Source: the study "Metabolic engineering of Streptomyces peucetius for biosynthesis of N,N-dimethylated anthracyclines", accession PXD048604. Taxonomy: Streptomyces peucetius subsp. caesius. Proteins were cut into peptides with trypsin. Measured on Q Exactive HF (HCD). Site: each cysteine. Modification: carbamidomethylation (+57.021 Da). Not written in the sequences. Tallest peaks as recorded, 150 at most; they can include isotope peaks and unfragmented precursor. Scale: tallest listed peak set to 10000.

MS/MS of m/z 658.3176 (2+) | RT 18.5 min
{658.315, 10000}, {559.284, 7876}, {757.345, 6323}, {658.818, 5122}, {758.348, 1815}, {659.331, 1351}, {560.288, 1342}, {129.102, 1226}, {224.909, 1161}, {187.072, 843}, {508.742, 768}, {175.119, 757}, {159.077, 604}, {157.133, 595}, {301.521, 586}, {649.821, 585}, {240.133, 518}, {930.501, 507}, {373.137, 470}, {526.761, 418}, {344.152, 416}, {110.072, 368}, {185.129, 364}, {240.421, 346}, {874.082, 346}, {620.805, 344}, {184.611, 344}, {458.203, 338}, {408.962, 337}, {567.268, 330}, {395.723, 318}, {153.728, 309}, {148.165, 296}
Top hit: ALDRGEDPTREG (90%)
Elemental formula: C52H86N18O22
Monoisotopic mass: 1314.6164 Da
Precursor mass error: +3.2 ppm
Bond coverage: 4 of 11
Stretches of unproven order: A1-L2, R4-D7, P8-E11
Identified fragments: a2 157.133 | b2 185.129 | y2-18 187.072 | y3-17 344.152 | int(DRGE) 458.203 | y9(2+) 508.742 | y5 559.284 | y5 13C 560.288 | b11(2+) 620.805 | p(2+) 658.315 | p(2+) 13C 658.818 | b7 757.345 | b7 13C 758.348